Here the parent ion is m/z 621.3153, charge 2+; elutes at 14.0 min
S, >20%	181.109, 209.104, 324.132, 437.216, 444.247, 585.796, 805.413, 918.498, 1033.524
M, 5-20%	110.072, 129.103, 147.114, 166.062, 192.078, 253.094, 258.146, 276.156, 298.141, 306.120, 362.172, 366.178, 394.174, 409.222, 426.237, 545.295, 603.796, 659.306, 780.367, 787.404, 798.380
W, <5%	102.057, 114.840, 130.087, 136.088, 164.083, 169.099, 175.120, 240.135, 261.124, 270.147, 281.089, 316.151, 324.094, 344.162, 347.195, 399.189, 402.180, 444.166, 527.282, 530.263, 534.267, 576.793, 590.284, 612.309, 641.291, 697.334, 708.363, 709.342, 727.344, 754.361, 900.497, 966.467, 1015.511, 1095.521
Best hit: AHDLPYTPAEK (confidence 99%)
Chemical formula: C56H84N14O18
Calculated monoisotopic mass: 1240.6088 Da
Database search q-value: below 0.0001
Protein: Alanine dehydrogenase (ald, Q6LX40)
Precursor neutral mass: 1240.616 Da
Stretches of unproven order: none
Annotated peaks: y7 at 805.413, b3 at 324.132, b2 at 209.104, y4 at 444.247, y9 at 1033.524, b4 at 437.216, y8 at 918.498, y10^2 at 585.796, a2 at 181.109, y5 at 545.295, a4 at 409.222, internal-HD at 253.094, b7 at 798.380, imm(H) at 110.072, y1 at 147.114, internal-PAE at 298.141, y2 at 276.156, y7-H2O at 787.404, b3-H2O at 306.120, b7-H2O at 780.367, internal-PYT at 362.172, internal-PYTPAE at 659.306, internal-HDL at 366.178, y1-H2O at 129.103, y2-H2O at 258.146, y4-H2O at 426.237, y1-NH3 at 130.087, y3 at 347.195, y6 at 708.363, b6 at 697.334, prec-H2O^2 at 612.309, internal-PA at 169.099, y9-H2O at 1015.511, b9 at 966.467, b10 at 1095.521, y10-H2O^2 at 576.793, y5-H2O at 527.282, internal-PYT-H2O at 344.162, internal-PYTPA at 530.263, b5 at 534.267, internal-TPAE at 399.189, internal-TPA at 270.147, imm(E) at 102.057, internal-PY at 261.124

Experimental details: The study's record names Nitratidesulfovibrio vulgaris str. Hildenborough and Methanococcus maripaludis S2. Protein cleavage by trypsin. The measurements used Orbitrap Exploris 480 as the mass spectrometer and HCD for fragmentation.